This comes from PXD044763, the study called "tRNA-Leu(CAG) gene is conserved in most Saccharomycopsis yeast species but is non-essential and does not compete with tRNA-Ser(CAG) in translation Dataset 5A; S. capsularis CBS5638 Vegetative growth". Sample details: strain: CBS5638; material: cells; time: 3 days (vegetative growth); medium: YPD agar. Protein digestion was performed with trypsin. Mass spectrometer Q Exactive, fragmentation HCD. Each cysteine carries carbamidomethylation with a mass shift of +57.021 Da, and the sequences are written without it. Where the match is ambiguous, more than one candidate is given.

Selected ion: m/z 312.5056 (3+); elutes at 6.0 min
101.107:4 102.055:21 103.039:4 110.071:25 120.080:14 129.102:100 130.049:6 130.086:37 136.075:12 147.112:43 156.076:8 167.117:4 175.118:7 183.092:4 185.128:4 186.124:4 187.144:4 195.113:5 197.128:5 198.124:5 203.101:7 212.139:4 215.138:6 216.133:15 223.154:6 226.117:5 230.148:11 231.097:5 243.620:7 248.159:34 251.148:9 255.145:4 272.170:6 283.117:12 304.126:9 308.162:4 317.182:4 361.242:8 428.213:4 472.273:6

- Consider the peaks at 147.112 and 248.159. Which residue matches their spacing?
  The observed gap, 101.047, agrees with the residue mass of threonine (T), 101.048.

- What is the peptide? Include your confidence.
  TTKDELTK, 0.95

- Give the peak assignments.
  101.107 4 immonium K
102.055 21 immonium E
103.039 4 unassigned
110.071 25 unassigned
120.080 14 unassigned
129.102 100 y1-H2O
130.049 6 unassigned
130.086 37 y1-NH3
136.075 12 unassigned
147.112 43 y1
156.076 8 unassigned
167.117 4 unassigned
175.118 7 unassigned
183.092 4 unassigned
185.128 4 unassigned
186.124 4 unassigned
187.144 4 unassigned
195.113 5 unassigned
197.128 5 unassigned
198.124 5 unassigned
203.101 7 b2
212.139 4 unassigned
215.138 6 unassigned
216.133 15 unassigned
223.154 6 unassigned
226.117 5 unassigned
230.148 11 y2-H2O
231.097 5 unassigned
243.620 7 unassigned
248.159 34 y2
251.148 9 unassigned
255.145 4 unassigned
272.170 6 unassigned
283.117 12 unassigned
304.126 9 unassigned
308.162 4 unassigned
317.182 4 unassigned
361.242 8 y3
428.213 4 b4-H2O
472.273 6 y4-H2O

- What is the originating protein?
  Num1 protein (DASC09_022930, A0AAV5QJE8, Saccharomycopsis crataegensis), residues 2927 to 2934.

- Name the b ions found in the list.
  b2.